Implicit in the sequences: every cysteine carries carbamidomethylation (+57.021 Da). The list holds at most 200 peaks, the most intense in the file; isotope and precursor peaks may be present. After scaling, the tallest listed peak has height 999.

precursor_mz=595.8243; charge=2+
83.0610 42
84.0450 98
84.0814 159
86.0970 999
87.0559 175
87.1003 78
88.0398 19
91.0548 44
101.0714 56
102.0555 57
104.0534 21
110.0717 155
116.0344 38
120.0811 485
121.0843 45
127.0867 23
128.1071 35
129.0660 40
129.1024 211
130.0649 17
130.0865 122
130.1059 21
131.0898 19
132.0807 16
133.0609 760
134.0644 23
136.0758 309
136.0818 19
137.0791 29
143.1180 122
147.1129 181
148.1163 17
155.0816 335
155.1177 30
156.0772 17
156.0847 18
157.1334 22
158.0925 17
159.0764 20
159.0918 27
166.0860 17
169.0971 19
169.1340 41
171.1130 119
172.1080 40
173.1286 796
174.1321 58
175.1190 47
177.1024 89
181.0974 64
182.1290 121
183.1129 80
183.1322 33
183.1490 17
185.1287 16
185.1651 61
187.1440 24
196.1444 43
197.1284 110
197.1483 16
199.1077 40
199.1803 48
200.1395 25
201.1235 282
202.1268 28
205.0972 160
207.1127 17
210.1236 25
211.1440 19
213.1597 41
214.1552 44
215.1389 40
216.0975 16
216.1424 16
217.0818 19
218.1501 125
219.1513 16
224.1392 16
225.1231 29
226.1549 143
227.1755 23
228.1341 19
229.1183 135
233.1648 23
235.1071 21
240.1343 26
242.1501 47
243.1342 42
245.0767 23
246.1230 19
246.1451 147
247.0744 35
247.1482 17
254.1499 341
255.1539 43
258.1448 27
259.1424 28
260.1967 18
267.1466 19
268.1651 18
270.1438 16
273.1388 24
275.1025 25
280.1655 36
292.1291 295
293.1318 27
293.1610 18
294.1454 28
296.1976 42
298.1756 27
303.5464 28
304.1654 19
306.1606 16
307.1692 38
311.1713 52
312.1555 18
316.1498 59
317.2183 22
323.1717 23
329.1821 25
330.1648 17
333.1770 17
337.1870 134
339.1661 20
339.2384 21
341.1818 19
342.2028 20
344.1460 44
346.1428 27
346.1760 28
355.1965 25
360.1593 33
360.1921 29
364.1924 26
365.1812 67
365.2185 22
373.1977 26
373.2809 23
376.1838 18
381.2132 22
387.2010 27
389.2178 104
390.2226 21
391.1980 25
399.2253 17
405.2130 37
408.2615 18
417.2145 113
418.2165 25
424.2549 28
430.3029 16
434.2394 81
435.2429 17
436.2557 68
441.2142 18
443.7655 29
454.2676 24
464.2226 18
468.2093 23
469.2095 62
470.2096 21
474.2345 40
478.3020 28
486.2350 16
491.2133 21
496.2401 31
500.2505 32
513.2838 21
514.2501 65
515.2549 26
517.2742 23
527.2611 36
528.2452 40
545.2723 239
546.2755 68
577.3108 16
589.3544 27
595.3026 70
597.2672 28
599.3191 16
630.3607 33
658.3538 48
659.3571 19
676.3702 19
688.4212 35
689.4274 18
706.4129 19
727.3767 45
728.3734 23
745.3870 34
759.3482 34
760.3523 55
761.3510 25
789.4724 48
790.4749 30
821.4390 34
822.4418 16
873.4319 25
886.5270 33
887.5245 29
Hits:
1. SLPGVYQISLN: 99%
Molecular formula: C54H87N13O17
Calculated mass: 1189.6343 Da
Share of listed intensity explained: 45%
Specificity: one end was not made by the enzyme
Ions assigned:
133.0609	y1
246.1451	y2
333.1770	y3
201.1235	b2
298.1756	b3
355.1965	b4
454.2676	b5
745.3870	b7
116.0344	y1-17
228.1341	y2-18
229.1183	y2-17
316.1498	y3-17
183.1129	b2-18
280.1655	b3-18
337.1870	b4-18
436.2557	b5-18
599.3191	b6-18
727.3767	b7-18
173.1286	a2
254.1499	PGV internal
268.1651	LPG internal
311.1713	QIS-18 internal
329.1821	QIS internal
391.1980	VYQ internal
405.2130	YQI internal
417.2145	PGVY internal
545.2723	PGVYQ internal
658.3538	PGVYQI internal
84.0450	Q-17 immonium
86.0970	L/I immonium
87.0559	N immonium
101.0714	Q immonium
136.0758	Y immonium
87.1003	L/I immonium+i
134.0644	y1+i
137.0791	Y immonium+i
174.1321	a2+i
202.1268	b2+i
247.1482	y2+i
255.1539	PGV internal+i
418.2165	PGVY internal+i
546.2755	PGVYQ internal+i
659.3571	PGVYQI internal+i
728.3734	b7-18+i

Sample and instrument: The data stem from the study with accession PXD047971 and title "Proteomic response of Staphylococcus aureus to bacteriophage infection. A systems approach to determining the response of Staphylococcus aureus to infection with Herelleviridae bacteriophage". Sampled organism(s): Staphylococcus aureus. The study asks how a phage-resistant clinical Staphylococcus aureus strain of sequence type 239 responds to infection with a Herelleviridae phage. Exponential cultures were either infected with phage vB_SauM-515A1 at MOI 10 or left uninfected for 30 min, in three biological replicates, and analysed by proteomics alongside transcriptomics. Cells were lysed with lysostaphin and deoxycholate, reduced with TCEP, alkylated with chloroacetamide, precipitated with chloroform-methanol, digested with trypsin and desalted on C18. Analysis was by nanoLC reversed-phase C18 on a Q Exactive HF-X with nano-ESI. Conditions of this sample: strain: SA191REV (sequence type 239); material: cells; medium: LB. The proteins underwent trypsin digestion.